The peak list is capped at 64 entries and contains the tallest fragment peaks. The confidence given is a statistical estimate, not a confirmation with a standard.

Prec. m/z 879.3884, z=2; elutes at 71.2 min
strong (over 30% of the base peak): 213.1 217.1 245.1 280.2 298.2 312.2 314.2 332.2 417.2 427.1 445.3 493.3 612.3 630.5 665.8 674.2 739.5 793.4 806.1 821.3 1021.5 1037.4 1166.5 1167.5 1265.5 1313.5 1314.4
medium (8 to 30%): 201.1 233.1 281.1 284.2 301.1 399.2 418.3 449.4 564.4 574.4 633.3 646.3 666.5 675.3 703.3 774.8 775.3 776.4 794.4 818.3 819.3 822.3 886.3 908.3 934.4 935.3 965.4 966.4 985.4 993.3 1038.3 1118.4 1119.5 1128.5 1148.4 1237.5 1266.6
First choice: FPSLFEEDYHPDVY
ID confidence: 99%
Chemical formula: C84H108N16O26
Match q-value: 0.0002
Observed mass: 1756.762 Da
Labelled peaks:
  281.1 y2
  493.3 y4
  793.4 y6
  908.3 y7
  1037.4 y8
  1166.5 y9
  1313.5 y10
  806.1 y13++
  245.1 b2
  332.2 b3
  445.3 b4
  965.4 b8
  1128.5 b9
  1265.5 b10
  633.3 b10++
  739.5 b12++
  775.3 y6-H2O
  776.4 y6-NH3
  314.2 b3-H2O
  574.4 b5-H2O
  703.3 b6-H2O
  217.1 a2
  417.2 a4
  1237.5 a10
  794.4 y6 isotope
  1167.5 y9 isotope
  1266.6 b10 isotope
  1314.4 y10 isotope

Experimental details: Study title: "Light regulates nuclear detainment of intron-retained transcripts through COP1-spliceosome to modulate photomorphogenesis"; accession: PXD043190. Source organism: Arabidopsis thaliana. Sample details: genotype: DCS6 overexpression (YFP tag); treatment: immunoprecipitation bait DCS6 (YFP tag). Proteolytic enzyme: trypsin. The measurements used Orbitrap Fusion as the mass spectrometer and HCD for fragmentation. The fragment scans are low resolution (about ±0.5 m/z).